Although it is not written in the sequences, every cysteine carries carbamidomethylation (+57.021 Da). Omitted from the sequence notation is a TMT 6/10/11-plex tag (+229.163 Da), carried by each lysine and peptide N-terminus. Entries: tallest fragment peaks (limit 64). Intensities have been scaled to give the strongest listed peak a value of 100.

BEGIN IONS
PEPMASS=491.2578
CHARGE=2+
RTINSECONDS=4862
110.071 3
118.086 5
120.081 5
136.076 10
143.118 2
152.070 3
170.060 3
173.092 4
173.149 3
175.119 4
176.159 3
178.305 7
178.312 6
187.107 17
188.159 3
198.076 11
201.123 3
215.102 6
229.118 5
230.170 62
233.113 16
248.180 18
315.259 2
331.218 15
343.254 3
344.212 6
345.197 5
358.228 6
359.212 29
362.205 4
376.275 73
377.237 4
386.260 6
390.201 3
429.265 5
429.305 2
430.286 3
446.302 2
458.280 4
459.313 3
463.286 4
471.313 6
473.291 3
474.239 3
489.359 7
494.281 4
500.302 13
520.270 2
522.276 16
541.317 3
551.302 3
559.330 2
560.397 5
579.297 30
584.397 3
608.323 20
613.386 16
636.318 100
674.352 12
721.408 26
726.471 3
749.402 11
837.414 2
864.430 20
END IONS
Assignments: [(118.09, "y1"), (233.11, "y2"), (359.21, "b1"), (522.28, "b2"), (579.30, "b3"), (636.32, "b4"), (749.40, "b5"), (864.43, "b6"), (215.10, "y2-H2O"), (331.22, "a1"), (494.28, "a2"), (551.30, "a3"), (608.32, "a4"), (721.41, "a5"), (136.08, "immonium Y"), (230.17, "tag ion")]
Best match: EYGGLDV (prob. 98%)
Mods: only the fixed ones; Monoisotopic mass: 980.5018 Da; Precursor error: -0.7 ppm; Bonds covered: 6 of 6; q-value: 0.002; Measured neutral mass: 980.501 Da; Residues the ladder does not order: none

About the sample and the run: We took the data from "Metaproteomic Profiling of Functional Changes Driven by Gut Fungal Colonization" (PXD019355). Organism of origin: Mus musculus. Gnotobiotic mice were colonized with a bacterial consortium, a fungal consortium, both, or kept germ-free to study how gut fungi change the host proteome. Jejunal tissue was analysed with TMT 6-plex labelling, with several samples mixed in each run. Experimental condition: material: jejunal tissue. Proteolytic enzyme: trypsin. Instrument: Orbitrap Fusion Lumos, HCD.